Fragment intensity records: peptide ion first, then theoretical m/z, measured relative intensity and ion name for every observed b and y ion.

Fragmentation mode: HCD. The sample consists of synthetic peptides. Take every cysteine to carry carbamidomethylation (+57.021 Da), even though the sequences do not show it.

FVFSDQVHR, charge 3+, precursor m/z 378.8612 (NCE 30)
156.593 1 y2(2+)
175.119 42 y1
247.144 18 b2
270.156 5 y4(2+)
312.178 42 y2
327.670 11 y5(2+)
371.186 26 y6(2+)
411.246 33 y3
444.720 18 y7(2+)
539.305 49 y4
654.332 56 y5
724.330 10 b6
741.364 100 y6
888.432 8 y7

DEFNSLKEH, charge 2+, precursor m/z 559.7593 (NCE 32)
156.077 62 y1
245.077 100 b2
285.119 19 y2
307.169 2 y5(2+)
364.190 11 y6(2+)
392.145 12 b3
413.214 28 y3
437.725 57 y7(2+)
502.246 11 y8(2+)
506.188 3 b4
526.298 21 y4
593.220 7 b5
613.330 48 y5
706.304 1 b6
727.373 54 y6
874.442 34 y7
963.442 8 b8

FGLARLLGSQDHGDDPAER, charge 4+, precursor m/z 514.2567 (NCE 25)
175.119 2 y1
205.097 6 b2
273.163 1 b5(2+)
318.181 1 b3
329.705 1 b6(2+)
375.199 1 y3
386.247 1 b7(2+)
448.696 2 y8(2+)
472.251 10 y4
528.258 3 b15(3+)
545.319 1 b5
555.936 1 y15(3+)
560.609 1 b16(3+)
579.615 18 y16(3+)
587.278 1 y5
613.755 1 y11(2+)
617.310 41 y17(3+)
636.317 100 y18(3+)
642.266 12 y12(2+)
648.346 1 b12(2+)
658.404 2 b6
698.808 2 y13(2+)
759.327 2 y7
791.884 2 b15(2+)
828.509 1 b8

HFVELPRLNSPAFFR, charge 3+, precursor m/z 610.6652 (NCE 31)
175.119 5 y1
285.135 34 b2
319.176 1 y5(2+)
322.187 1 y2
384.203 4 b3
440.245 1 b7(2+)
469.256 1 y3
513.246 3 b4
540.293 1 y4
553.809 1 b9(2+)
554.307 1 y9(2+)
597.325 1 b10(2+)
602.833 7 y10(2+)
626.330 2 b5
637.346 3 y5
659.375 17 y11(2+)
681.370 3 b12(2+)
723.896 25 y12(2+)
754.904 2 b13(2+)
773.430 100 y13(2+)
828.438 1 b14(2+)
846.965 87 y14(2+)
951.505 2 y8

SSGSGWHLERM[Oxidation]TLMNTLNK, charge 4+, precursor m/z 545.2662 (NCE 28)
147.113 10 y1
175.071 23 b2
261.156 10 y2
539.613 10 y13(3+)
541.273 12 y9(2+)
601.640 5 y14(3+)
619.323 2 y10(2+)
620.647 6 y15(3+)
649.657 18 y16(3+)
668.664 100 y17(3+)
683.844 7 y11(2+)
697.675 51 y18(3+)
740.387 14 y12(2+)
808.916 13 y13(2+)
901.956 2 y14(2+)
930.466 2 y15(2+)

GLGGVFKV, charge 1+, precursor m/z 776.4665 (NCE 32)
171.113 5 b2
228.134 7 b3
246.181 71 y2
285.156 50 b4
384.224 59 b5
393.250 100 y3
492.318 8 y4
531.293 30 b6
549.340 11 y5
606.361 32 y6
659.388 13 b7
719.445 4 y7

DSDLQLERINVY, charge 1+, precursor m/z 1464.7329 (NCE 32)
318.093 10 b3
431.177 9 b4
559.236 15 b5
664.378 29 y5
672.320 8 b6
801.362 8 b7
957.464 14 b8
1070.548 5 b9
1147.647 100 y9
1184.591 6 b10
1283.659 8 b11
1349.706 44 y11

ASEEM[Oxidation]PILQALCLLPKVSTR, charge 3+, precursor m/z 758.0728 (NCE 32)
159.076 11 b2
175.119 10 y1
288.119 11 b3
344.211 9 y6(2+)
363.199 7 y3
417.162 16 b4
462.267 5 y4
537.310 4 y9(2+)
564.197 12 b5
629.371 14 y11(2+)
687.415 71 y6
693.400 19 y12(2+)
749.942 34 y13(2+)
800.499 19 y7
806.484 14 y14(2+)
855.011 100 y15(2+)
913.583 11 y8
928.528 5 y16(2+)
993.050 6 y17(2+)
1073.614 31 y9
1186.698 21 y10
1199.598 6 b11
1257.735 16 y11
1385.793 10 y12
1498.877 5 y13

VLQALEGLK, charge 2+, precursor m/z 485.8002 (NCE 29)
147.113 6 y1
213.160 35 b2
260.197 2 y2
280.176 1 y5(2+)
317.218 16 y3
341.218 7 b3
379.724 8 y7(2+)
412.255 1 b4
436.266 10 y8(2+)
446.261 11 y4
559.345 16 y5
630.382 56 y6
758.441 100 y7
871.525 24 y8